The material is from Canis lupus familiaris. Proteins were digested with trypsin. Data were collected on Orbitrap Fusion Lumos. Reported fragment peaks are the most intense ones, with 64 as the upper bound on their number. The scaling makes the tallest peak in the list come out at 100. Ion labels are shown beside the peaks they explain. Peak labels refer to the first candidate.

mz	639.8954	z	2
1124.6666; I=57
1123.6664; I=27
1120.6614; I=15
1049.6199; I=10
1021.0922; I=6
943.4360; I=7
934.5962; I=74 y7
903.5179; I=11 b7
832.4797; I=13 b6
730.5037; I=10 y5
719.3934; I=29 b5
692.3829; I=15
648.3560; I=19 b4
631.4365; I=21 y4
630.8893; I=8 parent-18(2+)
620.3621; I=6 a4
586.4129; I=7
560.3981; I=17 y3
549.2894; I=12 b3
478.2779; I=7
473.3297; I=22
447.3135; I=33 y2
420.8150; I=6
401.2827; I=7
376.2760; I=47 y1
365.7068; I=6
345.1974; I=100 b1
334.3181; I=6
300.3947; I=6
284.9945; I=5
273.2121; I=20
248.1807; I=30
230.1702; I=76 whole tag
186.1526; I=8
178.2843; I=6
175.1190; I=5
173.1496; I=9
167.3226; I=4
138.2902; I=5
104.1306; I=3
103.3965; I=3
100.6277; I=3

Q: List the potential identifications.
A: [TMT6plex]-DGFVALAK[TMT6plex] (confident)

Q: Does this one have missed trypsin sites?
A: Count: 0.